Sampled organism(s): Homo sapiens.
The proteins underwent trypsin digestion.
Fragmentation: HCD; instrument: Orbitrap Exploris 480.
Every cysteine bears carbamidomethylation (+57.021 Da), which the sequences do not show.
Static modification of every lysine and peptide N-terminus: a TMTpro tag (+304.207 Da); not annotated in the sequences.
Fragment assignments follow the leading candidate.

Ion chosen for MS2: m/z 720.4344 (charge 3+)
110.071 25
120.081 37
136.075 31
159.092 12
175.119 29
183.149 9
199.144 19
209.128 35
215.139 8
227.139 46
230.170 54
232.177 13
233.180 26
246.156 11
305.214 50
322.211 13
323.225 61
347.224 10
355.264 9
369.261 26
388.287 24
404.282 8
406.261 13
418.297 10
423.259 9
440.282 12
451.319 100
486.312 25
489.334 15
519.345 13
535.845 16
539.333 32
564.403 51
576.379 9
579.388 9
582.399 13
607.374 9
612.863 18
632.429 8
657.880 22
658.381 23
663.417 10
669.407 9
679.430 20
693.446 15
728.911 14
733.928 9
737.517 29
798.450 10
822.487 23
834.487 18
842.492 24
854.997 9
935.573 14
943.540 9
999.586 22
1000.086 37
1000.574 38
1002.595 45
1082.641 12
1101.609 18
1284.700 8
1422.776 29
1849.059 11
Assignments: 451.32 y1 +K, 564.40 y2 +L, 693.45 y3 +E, 347.22 y3(2+), 822.49 y4 +E, 935.57 y5 +L, 1082.64 y6 +F, 1422.78 y9 +PQD, 737.52 b1 +K, 369.26 b1(2+), 539.33 b4(2+) +PQD, 612.86 b5(2+) +F, 669.41 b6(2+) +L, 733.93 b7(2+) +E, 798.45 b8(2+) +E, 855.00 b9(2+) +L, 120.08 F immonium, 305.21 intact tag
Peptide candidates: {"KPQDFLEELK": 0.99}
Theoretical neutral mass: 2158.2819 Da; Taxon: Homo sapiens; Residues the ladder does not order: P2-D4